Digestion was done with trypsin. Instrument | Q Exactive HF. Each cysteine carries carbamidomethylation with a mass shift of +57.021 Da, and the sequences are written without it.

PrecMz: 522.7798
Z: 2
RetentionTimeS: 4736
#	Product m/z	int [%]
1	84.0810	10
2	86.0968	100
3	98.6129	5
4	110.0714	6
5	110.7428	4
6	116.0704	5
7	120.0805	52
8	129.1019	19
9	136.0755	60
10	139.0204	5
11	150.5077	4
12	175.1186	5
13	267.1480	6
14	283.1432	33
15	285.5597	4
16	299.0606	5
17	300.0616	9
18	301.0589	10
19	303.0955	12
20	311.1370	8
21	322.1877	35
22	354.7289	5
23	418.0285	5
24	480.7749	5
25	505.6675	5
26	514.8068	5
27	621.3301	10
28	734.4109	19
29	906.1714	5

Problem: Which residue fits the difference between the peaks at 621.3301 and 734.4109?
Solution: The interval measures 113.0808 and matches leucine or isoleucine (L/I), residue mass 113.0841.

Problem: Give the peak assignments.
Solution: y1 +R at 175.1186, y2 +F at 322.1877, y5 +LAD at 621.3301, y6 +I at 734.4109, b2 +YF at 311.1370, a2 at 283.1432, immonium L/I at 86.0968, immonium F at 120.0805, immonium Y at 136.0755

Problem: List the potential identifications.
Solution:
1. YFILADFR (95%)

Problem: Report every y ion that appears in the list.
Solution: y1, y2, y5 and y6.

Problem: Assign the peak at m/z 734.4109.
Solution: The ion y6 gives the peak at m/z 734.4109; it corresponds to the last 6 residues (ILADFR), charge 1+.

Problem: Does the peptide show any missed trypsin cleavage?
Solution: Missed cleavages: none.